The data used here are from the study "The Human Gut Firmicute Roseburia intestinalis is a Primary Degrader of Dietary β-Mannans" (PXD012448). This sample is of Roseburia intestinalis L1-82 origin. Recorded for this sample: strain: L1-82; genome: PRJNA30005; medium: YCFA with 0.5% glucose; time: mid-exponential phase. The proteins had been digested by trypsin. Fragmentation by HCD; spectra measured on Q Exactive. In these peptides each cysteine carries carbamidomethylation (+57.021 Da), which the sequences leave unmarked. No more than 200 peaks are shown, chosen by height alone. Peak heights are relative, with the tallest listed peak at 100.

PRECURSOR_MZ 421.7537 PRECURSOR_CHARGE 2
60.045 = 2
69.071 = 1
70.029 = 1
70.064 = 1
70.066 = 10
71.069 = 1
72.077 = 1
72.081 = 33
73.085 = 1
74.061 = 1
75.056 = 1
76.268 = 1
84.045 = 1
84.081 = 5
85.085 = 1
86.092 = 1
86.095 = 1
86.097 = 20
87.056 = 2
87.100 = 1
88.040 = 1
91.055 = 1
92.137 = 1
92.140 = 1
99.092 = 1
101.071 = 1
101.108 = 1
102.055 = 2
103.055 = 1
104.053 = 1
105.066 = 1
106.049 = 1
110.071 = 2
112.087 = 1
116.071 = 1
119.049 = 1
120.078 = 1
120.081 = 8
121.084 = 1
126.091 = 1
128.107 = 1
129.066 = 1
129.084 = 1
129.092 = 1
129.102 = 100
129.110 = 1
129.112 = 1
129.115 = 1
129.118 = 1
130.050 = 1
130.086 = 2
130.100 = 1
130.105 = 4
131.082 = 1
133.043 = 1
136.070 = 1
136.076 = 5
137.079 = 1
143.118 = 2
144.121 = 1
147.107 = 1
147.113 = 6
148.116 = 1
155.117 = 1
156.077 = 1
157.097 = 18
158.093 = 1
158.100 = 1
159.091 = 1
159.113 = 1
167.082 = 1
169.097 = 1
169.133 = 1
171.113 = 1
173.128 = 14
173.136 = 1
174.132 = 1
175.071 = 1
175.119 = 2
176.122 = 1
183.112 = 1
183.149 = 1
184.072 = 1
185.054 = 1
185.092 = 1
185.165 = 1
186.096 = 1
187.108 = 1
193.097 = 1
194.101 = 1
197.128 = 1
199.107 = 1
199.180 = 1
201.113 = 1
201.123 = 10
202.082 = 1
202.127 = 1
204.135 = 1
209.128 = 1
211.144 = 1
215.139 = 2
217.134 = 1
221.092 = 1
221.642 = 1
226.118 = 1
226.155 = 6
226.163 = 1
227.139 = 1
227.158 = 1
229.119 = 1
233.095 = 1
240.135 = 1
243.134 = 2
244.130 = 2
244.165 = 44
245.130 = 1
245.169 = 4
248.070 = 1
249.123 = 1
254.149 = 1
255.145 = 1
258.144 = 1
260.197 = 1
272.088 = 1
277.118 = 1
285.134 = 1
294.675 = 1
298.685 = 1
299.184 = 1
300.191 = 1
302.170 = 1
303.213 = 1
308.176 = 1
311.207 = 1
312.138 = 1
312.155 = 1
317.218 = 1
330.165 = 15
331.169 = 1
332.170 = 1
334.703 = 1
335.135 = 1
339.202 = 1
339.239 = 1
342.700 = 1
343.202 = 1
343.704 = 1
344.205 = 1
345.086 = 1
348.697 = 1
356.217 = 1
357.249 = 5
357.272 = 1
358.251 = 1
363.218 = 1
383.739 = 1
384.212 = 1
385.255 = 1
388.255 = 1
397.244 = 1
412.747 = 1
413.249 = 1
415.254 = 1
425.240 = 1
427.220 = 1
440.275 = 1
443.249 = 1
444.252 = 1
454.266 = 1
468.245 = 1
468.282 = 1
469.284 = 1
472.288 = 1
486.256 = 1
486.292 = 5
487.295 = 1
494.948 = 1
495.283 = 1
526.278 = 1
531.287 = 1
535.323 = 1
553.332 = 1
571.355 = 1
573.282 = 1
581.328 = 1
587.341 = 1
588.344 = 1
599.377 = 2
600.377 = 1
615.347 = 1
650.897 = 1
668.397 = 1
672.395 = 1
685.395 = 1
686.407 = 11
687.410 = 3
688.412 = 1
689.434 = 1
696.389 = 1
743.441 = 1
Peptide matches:
1) GVSLEIPK [99%]
Precursor error: +2.3 ppm
Explained intensity: 84%
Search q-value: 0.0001
Taxon: Roseburia intestinalis
Neutral mass: 841.493 Da
Ion assignments:
60.045 → S immonium
70.066 → P immonium
71.069 → P immonium iso1
72.081 → V immonium
73.085 → V immonium iso1
84.045 → E-18 immonium
84.081 → K-17 immonium
85.085 → K-17 immonium iso1
86.097 → L/I immonium
87.100 → L/I immonium iso1
101.108 → K immonium
102.055 → E immonium
129.102 → a2
130.086 → y1-17
147.113 → y1
148.116 → y1 iso1
157.097 → b2
158.100 → b2 iso1
159.113 → VS-28 internal
169.097 → VS-18 internal
173.128 → SL-28 internal
174.132 → SL-28 internal iso1
183.112 → SL-18 internal
183.149 → IP-28 internal
187.108 → VS internal
201.123 → SL internal
202.127 → SL internal iso1
211.144 → IP internal
215.139 → LE-28 internal
226.118 → b3-18
226.155 → y2-18
227.139 → y2-17
227.158 → y2-18 iso1
243.134 → LE internal
244.130 → b3
244.165 → y2
245.130 → b3 iso1
245.169 → y2 iso1
300.191 → y5(2+)
312.155 → SLE-18 internal
330.165 → SLE internal
331.169 → SLE internal iso1
332.170 → SLE internal iso2
334.703 → y6-18(2+)
339.202 → b4-18
339.239 → y3-18
356.217 → LEI internal
357.249 → y3
358.251 → y3 iso1
412.747 → precursor-18(2+)
413.249 → precursor-18(2+) iso1
443.249 → SLEI internal
444.252 → SLEI internal iso1
468.245 → b5-18
468.282 → y4-18
469.284 → y4-18 iso1
486.256 → b5
486.292 → y4
487.295 → y4 iso1
581.328 → b6-18
599.377 → y5
600.377 → y5 iso1
668.397 → y6-18
686.407 → y6
687.410 → y6 iso1
688.412 → y6 iso2
696.389 → b7